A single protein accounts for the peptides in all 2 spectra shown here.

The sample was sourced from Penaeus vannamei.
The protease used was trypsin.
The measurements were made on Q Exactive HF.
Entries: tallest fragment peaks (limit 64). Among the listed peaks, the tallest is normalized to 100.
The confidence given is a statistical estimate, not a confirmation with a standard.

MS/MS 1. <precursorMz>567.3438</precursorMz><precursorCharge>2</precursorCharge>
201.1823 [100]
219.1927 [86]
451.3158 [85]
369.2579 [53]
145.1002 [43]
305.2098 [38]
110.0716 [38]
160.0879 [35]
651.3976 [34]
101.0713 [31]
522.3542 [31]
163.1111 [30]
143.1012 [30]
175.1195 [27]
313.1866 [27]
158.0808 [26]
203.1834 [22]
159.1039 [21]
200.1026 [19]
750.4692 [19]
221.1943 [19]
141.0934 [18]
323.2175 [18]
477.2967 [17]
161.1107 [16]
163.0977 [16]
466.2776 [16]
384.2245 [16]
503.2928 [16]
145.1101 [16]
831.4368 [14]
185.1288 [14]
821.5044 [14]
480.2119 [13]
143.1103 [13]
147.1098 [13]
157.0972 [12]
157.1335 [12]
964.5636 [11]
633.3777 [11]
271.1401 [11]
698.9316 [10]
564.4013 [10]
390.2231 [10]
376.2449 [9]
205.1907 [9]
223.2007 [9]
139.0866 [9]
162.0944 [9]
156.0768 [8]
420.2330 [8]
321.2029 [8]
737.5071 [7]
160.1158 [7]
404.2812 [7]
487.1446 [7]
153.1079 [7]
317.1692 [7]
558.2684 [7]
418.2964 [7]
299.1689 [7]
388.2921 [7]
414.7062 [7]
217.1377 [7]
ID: LAQAVEAK[iTRAQ8plex] - high
Peak identities:
- 101.0713: imm Q
- 157.1335: a2
- 185.1288: b2
- 271.1401: AQA internal
- 299.1689: QAV internal
- 313.1866: b3
- 384.2245: b4
- 451.3158: y1
- 466.2776: y6-18(2+)
- 522.3542: y2
- 651.3976: y3
- 750.4692: y4
- 821.5044: y5

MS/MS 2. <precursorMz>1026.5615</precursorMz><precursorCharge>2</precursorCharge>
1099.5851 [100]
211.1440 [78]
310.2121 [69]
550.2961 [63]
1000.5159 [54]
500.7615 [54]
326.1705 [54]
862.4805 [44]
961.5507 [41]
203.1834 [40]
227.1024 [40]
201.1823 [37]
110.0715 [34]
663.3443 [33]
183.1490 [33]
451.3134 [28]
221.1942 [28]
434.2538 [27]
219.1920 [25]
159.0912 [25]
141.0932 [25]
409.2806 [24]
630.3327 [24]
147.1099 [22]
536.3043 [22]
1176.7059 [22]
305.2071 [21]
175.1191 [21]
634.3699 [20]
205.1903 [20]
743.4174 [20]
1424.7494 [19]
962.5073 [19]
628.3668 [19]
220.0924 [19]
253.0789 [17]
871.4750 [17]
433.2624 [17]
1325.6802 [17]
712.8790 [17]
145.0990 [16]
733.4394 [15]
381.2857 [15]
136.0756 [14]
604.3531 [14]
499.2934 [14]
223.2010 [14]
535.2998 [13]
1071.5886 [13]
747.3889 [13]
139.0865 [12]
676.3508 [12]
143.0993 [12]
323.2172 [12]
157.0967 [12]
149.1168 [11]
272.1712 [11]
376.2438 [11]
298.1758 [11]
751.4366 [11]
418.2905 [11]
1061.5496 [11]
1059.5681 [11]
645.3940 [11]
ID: [iTRAQ8plex]-GHMIQEVPEVPLVVSN - high
Peak identities:
- 110.0715: imm H
- 220.0924: y2
- 310.2121: VPL internal
- 326.1705: EVP internal
- 409.2806: VPLV internal
- 499.2934: b2
- 536.3043: PEVPL internal
- 628.3668: y6
- 630.3327: b3
- 663.3443: b9(2+)
- 712.8790: b10(2+)
- 743.4174: b4
- 871.4750: b5
- 1000.5159: b6
- 1071.5886: a7
- 1099.5851: b7
- 1325.6802: b9
- 1424.7494: b10

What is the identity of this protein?
Large ribosomal subunit protein uL4 C-terminal domain-containing protein (C7M84_023806, A0A3R7SZH4).

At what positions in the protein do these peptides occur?
GHMIQEVPEVPLVVSN (145-160), LAQAVEAK (342-349).

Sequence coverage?
24 of 407 residues covered (6%).